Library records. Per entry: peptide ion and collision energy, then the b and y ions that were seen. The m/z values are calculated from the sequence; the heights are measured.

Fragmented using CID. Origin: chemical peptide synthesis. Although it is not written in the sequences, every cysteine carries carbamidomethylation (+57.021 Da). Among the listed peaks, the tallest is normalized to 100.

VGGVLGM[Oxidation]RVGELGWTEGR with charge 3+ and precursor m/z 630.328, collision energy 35
214.119 ... 7 (b3)
232.140 ... 4 (y2)
313.187 ... 12 (b4)
324.659 ... 2 (y5++)
353.169 ... 1 (y6++)
361.183 ... 9 (y3)
393.718 ... 2 (b8++)
409.711 ... 4 (y7++)
426.271 ... 14 (b5)
443.252 ... 5 (b9++)
462.231 ... 23 (y4)
471.763 ... 5 (b10++)
474.233 ... 1 (y8++)
483.293 ... 2 (b6)
536.284 ... 28 (b11++)
552.278 ... 1 (y10++)
592.826 ... 49 (b12++)
621.337 ... 48 (b13++)
648.310 ... 35 (y5)
703.846 ... 7 (y12++)
705.331 ... 58 (y6)
714.377 ... 20 (b14++)
732.357 ... 92 (y13++)
764.901 ... 15 (b15++)
786.429 ... 2 (b8)
788.899 ... 100 (y14++)
818.416 ... 9 (y7)
829.422 ... 5 (b16++)
838.433 ... 2 (y15++)
866.944 ... 13 (y16++)
885.497 ... 2 (b9)
895.454 ... 15 (y17++)
942.519 ... 2 (b10)
947.458 ... 3 (y8)
1004.480 ... 9 (y9)
1071.562 ... 3 (b11)
1103.548 ... 1 (y10)
1241.667 ... 2 (b13)

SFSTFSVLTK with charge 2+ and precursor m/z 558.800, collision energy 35
235.108 ... 25 (b2)
248.160 ... 4 (y2)
322.140 ... 5 (b3)
361.245 ... 6 (y3)
423.187 ... 4 (b4)
441.750 ... 3 (y8++)
460.313 ... 6 (y4)
515.284 ... 2 (y9++)
547.345 ... 15 (y5)
570.256 ... 2 (b5)
657.288 ... 2 (b6)
694.413 ... 19 (y6)
756.356 ... 2 (b7)
795.461 ... 15 (y7)
869.440 ... 3 (b8)
882.493 ... 100 (y8)
970.488 ... 2 (b9)

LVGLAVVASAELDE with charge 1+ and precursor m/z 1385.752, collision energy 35
454.302 ... 5 (b5)
553.371 ... 15 (b6)
652.439 ... 26 (b7)
663.283 ... 2 (y6)
723.476 ... 33 (b8)
734.320 ... 6 (y7)
810.508 ... 13 (b9)
833.389 ... 16 (y8)
881.545 ... 23 (b10)
932.457 ... 6 (y9)
1003.494 ... 3 (y10)
1010.588 ... 100 (b11)
1116.578 ... 2 (y11)
1123.672 ... 89 (b12)
1173.600 ... 13 (y12)
1238.699 ... 88 (b13)
1272.668 ... 2 (y13)

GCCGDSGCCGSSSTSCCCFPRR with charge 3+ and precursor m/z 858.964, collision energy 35
288.174 ... 1 (y4++)
378.090 ... 3 (b3)
428.273 ... 1 (y3)
448.205 ... 5 (y6++)
528.220 ... 3 (y7++)
550.138 ... 7 (b5)
571.736 ... 8 (y8++)
575.341 ... 6 (y4)
622.260 ... 6 (y9++)
637.170 ... 5 (b6)
665.776 ... 9 (y10++)
694.192 ... 5 (b7)
709.292 ... 14 (y11++)
735.372 ... 2 (y5)
752.808 ... 8 (y12++)
781.319 ... 25 (y13++)
895.403 ... 2 (y6)
941.349 ... 17 (y15++)
969.860 ... 44 (y16++)
1013.376 ... 65 (y17++)
1014.253 ... 7 (b9)
1071.275 ... 25 (b10)
1099.401 ... 80 (y19++)
1142.465 ... 1 (y8)
1158.307 ... 3 (b11)
1179.416 ... 100 (y20++)
1200.886 ... 2 (b21++)
1245.339 ... 3 (b12)
1259.431 ... 2 (y21++)
1332.371 ... 1 (b13)

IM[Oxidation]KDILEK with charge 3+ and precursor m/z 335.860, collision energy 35
147.113 ... 6 (y1)
195.114 ... 4 (b3++)
251.665 ... 2 (y4++)
252.628 ... 11 (b4++)
261.127 ... 3 (b2)
276.155 ... 8 (y2)
309.179 ... 12 (y5++)
365.712 ... 4 (b6++)
373.226 ... 16 (y6++)
389.239 ... 28 (y3)
430.233 ... 4 (b7++)
446.744 ... 100 (y7++)
502.324 ... 6 (y4)
504.249 ... 7 (b4)
617.333 ... 7 (b5)

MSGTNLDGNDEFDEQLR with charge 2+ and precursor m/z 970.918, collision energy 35
288.203 ... 3 (y2)
377.149 ... 2 (b4)
416.262 ... 10 (y3)
491.192 ... 3 (b5)
545.304 ... 25 (y4)
604.276 ... 9 (b6)
660.331 ... 27 (y5)
719.303 ... 21 (b7)
725.826 ... 1 (y12++)
776.324 ... 2 (b8)
782.847 ... 3 (y13++)
807.400 ... 34 (y6)
833.371 ... 3 (y14++)
861.882 ... 21 (y15++)
890.367 ... 6 (b9)
905.398 ... 9 (y16++)
936.442 ... 28 (y7)
1005.394 ... 13 (b10)
1051.469 ... 32 (y8)
1134.437 ... 7 (b11)
1165.512 ... 16 (y9)
1222.533 ... 95 (y10)
1281.505 ... 6 (b12)
1337.560 ... 100 (y11)
1396.532 ... 21 (b13)
1450.645 ... 23 (y12)
1525.575 ... 5 (b14)
1564.687 ... 17 (y13)
1653.633 ... 4 (b15)
1665.735 ... 1 (y14)
1722.757 ... 1 (y15)
1766.717 ... 7 (b16)

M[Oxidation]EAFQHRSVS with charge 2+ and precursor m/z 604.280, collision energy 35
277.085 ... 10 (b2)
292.150 ... 2 (y3)
348.122 ... 22 (b3)
430.722 ... 6 (y7++)
448.251 ... 23 (y4)
458.708 ... 18 (b7++)
466.241 ... 27 (y8++)
495.191 ... 7 (b4)
502.224 ... 36 (b8++)
530.762 ... 4 (y9++)
551.759 ... 100 (b9++)
585.310 ... 38 (y5)
623.249 ... 3 (b5)
713.369 ... 19 (y6)
760.308 ... 8 (b6)
860.437 ... 23 (y7)
916.409 ... 3 (b7)
931.474 ... 15 (y8)

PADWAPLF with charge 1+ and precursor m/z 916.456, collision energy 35
284.124 ... 27 (b3)
376.223 ... 14 (y3)
447.260 ... 10 (y4)
470.203 ... 8 (b4)
541.241 ... 100 (b5)
633.340 ... 5 (y5)
638.293 ... 7 (b6)
751.377 ... 28 (b7)

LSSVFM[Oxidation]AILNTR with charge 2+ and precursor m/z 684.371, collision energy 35
201.123 ... 2 (b2)
276.167 ... 17 (y2)
288.155 ... 2 (b3)
344.211 ... 1 (y6++)
387.224 ... 5 (b4)
390.210 ... 57 (y3)
491.263 ... 22 (y8++)
503.294 ... 100 (y4)
534.292 ... 13 (b5)
540.797 ... 8 (y9++)
584.313 ... 28 (y10++)
616.378 ... 46 (y5)
627.829 ... 18 (y11++)
687.415 ... 3 (y6)
752.365 ... 14 (b7)
834.450 ... 39 (y7)
865.449 ... 33 (b8)
978.533 ... 28 (b9)
981.519 ... 84 (y8)
1080.587 ... 11 (y9)
1092.576 ... 15 (b10)
1167.619 ... 11 (y10)
1193.623 ... 6 (b11)

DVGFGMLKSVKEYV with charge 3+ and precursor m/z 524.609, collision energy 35
215.103 ... 7 (b2)
424.720 ... 2 (b8++)
577.318 ... 3 (y10++)
650.852 ... 2 (y11++)
679.363 ... 100 (y12++)
724.388 ... 2 (y6)
727.871 ... 3 (b13++)
728.897 ... 3 (y13++)

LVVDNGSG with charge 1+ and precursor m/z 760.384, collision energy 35
312.228 ... 5 (b3)
334.136 ... 10 (y4)
427.255 ... 20 (b4)
449.163 ... 38 (y5)
541.298 ... 45 (b5)
548.231 ... 100 (y6)
598.320 ... 34 (b6)
685.352 ... 63 (b7)

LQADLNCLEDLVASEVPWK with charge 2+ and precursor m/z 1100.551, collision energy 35
333.192 ... 6 (y2)
428.214 ... 3 (b4)
430.245 ... 100 (y3)
529.313 ... 21 (y4)
541.298 ... 7 (b5)
572.306 ... 2 (y10++)
636.827 ... 2 (y11++)
655.341 ... 2 (b6)
658.356 ... 10 (y5)
693.369 ... 3 (y12++)
745.388 ... 46 (y6)
773.385 ... 2 (y13++)
815.372 ... 10 (b7)
816.425 ... 84 (y7)
830.406 ... 1 (y14++)
886.948 ... 4 (y15++)
915.493 ... 32 (y8)
928.456 ... 31 (b8)
944.461 ... 3 (y16++)
979.980 ... 7 (y17++)
1028.578 ... 27 (y9)
1044.009 ... 5 (y18++)
1057.498 ... 24 (b9)
1143.604 ... 25 (y10)
1172.525 ... 17 (b10)
1272.647 ... 19 (y11)
1285.609 ... 15 (b11)
1384.678 ... 35 (b12)
1385.731 ... 36 (y12)
1455.715 ... 15 (b13)
1542.747 ... 5 (b14)
1545.762 ... 14 (y13)
1659.805 ... 22 (y14)
1671.789 ... 12 (b15)
1770.858 ... 63 (b16)
1772.889 ... 7 (y15)
1887.916 ... 4 (y16)
1958.953 ... 11 (y17)